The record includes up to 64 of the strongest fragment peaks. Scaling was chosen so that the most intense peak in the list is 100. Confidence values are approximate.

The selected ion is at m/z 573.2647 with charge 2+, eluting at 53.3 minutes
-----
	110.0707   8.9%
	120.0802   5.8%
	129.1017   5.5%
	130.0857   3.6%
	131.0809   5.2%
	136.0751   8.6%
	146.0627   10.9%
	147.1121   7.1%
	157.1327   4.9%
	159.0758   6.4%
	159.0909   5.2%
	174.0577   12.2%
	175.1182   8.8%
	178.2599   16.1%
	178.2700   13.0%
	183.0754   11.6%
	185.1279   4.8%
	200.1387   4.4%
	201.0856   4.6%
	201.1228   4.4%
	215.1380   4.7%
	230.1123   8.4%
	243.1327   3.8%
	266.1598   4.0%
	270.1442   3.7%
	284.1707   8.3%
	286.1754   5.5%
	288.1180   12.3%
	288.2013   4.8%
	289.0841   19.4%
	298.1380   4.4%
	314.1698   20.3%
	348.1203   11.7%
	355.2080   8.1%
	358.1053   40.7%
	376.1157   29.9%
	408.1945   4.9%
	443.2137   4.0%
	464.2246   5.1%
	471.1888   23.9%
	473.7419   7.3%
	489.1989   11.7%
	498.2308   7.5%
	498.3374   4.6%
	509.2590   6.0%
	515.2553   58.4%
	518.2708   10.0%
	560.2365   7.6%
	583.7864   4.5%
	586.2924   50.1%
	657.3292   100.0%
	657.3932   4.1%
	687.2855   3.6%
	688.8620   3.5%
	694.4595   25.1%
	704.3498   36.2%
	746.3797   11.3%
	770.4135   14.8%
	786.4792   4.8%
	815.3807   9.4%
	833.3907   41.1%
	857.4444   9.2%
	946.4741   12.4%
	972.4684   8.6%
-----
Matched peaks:
- a1, 146.0627
- int. LA-CO, 157.1327
- b1, 174.0577
- y1, 175.1182
- int. LA, 185.1279
- int. SL, 201.1228
- b2, 289.0841
- a3, 348.1203
- b3-H2O, 358.1053
- b3, 376.1157
- b4-H2O, 471.1888
- b4, 489.1989
- y4-NH3, 498.2308
- y4, 515.2553
- b5, 560.2365
- y5, 586.2924
- y6, 657.3292
- y7, 770.4135
- y8, 857.4444
- y9, 972.4684
Matches:
  (+42.01)-MDSLAAPQDR - 99%
Molecular formula: C46H76N14O18S
Calculated mass: 1144.5183 Da
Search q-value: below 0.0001
Neutral mass: 1144.515 Da
Order not shown by the fragments: P7-D9

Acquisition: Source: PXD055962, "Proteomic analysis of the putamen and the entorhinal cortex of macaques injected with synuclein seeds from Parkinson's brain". Experimental condition: organism: Papio (baboon). Proteins were cut into peptides with trypsin. Tandem mass spectra were obtained on Orbitrap Fusion Lumos by means of HCD fragmentation.